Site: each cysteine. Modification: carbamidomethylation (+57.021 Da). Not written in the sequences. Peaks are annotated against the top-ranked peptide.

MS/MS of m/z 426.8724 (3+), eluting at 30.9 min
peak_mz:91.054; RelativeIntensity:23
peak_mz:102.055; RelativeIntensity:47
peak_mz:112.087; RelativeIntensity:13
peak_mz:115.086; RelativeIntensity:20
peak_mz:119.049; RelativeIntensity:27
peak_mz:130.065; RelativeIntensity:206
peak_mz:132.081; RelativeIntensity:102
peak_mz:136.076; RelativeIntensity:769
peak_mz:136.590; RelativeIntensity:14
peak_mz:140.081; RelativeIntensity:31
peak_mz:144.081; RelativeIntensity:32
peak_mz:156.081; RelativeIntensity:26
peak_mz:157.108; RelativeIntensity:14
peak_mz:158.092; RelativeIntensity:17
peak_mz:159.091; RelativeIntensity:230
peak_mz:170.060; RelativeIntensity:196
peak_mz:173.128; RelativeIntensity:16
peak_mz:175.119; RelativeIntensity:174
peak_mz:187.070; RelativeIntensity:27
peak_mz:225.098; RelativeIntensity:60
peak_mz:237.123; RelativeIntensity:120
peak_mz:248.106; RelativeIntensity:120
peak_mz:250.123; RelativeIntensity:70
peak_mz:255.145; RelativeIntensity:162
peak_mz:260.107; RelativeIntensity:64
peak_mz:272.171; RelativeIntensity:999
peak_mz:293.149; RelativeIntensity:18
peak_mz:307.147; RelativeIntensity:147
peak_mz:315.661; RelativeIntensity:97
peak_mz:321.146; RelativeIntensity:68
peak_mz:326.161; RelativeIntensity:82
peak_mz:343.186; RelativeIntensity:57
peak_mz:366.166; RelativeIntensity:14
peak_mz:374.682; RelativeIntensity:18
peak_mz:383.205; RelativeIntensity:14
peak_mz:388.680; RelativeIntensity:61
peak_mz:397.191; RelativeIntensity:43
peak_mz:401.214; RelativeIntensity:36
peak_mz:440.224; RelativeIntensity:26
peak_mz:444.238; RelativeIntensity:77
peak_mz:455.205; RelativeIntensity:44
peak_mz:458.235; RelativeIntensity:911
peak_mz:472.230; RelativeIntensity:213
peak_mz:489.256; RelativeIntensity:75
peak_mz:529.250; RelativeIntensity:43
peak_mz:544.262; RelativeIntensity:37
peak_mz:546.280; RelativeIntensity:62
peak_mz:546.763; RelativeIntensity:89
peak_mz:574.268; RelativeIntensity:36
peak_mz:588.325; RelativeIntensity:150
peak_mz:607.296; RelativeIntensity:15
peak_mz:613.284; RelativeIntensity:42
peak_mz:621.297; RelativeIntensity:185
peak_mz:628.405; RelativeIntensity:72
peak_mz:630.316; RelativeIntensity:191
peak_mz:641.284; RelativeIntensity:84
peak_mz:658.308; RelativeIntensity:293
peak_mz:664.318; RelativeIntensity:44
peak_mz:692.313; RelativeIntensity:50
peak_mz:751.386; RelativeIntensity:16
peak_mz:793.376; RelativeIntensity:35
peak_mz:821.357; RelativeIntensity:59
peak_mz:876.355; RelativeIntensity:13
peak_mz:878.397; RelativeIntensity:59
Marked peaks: [(102.055, "immonium E"), (112.087, "immonium R-NH3"), (136.076, "immonium Y"), (136.590, "y2(2+)"), (157.108, "y1-H2O"), (158.092, "y1-NH3"), (159.091, "immonium W"), (175.119, "y1"), (187.070, "GE internal"), (255.145, "y2-NH3"), (272.171, "y2"), (321.146, "b4-NH3(2+)"), (326.161, "b2-NH3"), (343.186, "b2"), (383.205, "y3-H2O"), (401.214, "y3"), (440.224, "y4-H2O"), (444.238, "a3"), (455.205, "b3-NH3"), (458.235, "y4"), (472.230, "b3"), (546.763, "y8(2+)"), (621.297, "y5"), (630.316, "a4"), (641.284, "b4-NH3"), (658.308, "b4"), (878.397, "b6")]
Likeliest peptide: WREWYGEPR [99%]
PTMs: none | Monoisotopic mass: 1277.5942 Da | Intensity explained: 68% | Taxon: Sordaria macrospora | Observed mass: 1277.595 Da | Residues whose order the peaks leave open: none

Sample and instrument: Sample source (organism): Sordaria macrospora. Mycelium ground in liquid nitrogen, buffer extraction, ethanol precipitation, trypsin or GluC digestion; fractionated peptides on Ultimate 3000 nanoLC with Q Exactive HF, or unfractionated on Orbitrap Fusion Lumos for label-free quantification and PRM; PEAKS searches. Recorded for this sample: strain: R19027 (wild type); genotype: wild type; genome: PRJNA391581; material: mycelium; time: 7 days; medium: BMM liquid medium; method: trypsin digestion, pH 8. Proteolysis was carried out with trypsin.